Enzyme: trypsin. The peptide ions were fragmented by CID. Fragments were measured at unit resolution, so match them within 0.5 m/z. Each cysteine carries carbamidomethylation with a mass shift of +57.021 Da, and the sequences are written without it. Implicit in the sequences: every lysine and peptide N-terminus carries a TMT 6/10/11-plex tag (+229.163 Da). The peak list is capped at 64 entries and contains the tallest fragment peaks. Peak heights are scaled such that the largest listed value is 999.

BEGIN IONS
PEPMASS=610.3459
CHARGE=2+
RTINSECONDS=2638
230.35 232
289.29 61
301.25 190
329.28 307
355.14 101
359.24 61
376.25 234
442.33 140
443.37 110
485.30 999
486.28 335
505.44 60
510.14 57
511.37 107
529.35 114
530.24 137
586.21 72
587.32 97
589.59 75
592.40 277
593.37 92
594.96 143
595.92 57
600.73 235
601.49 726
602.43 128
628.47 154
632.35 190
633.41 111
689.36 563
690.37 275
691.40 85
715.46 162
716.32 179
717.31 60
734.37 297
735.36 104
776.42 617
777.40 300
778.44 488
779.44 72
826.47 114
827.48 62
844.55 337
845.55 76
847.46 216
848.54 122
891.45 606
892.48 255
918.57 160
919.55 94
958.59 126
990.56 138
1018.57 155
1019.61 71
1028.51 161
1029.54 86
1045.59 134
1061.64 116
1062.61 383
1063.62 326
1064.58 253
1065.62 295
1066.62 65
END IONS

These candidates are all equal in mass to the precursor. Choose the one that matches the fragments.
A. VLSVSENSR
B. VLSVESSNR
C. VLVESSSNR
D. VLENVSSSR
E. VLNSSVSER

A, peptide VLSVSENSR. Series b and y, matched ions: 14 for A, 12 for B, 8 for C, 6 for D and 6 for E.

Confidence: 99%
Annotation:
- a1, 301.25
- b1, 329.28
- y3-NH3, 359.24
- y3, 376.25
- b2, 442.33
- y4, 505.44
- b3-H2O, 511.37
- b3, 529.35
- y5, 592.40
- y5 13C, 593.37
- precursor-H2O++, 601.49
- b4, 628.47
- y6, 691.40
- b5, 715.46
- y7, 778.44
- y7 13C, 779.44
- b6-H2O, 826.47
- b6-H2O 13C, 827.48
- b6, 844.55
- b6 13C, 845.55
- y8, 891.45
- y8 13C, 892.48
- b7, 958.59
- b8-NH3, 1028.51
- b8-NH3 13C, 1029.54
- b8, 1045.59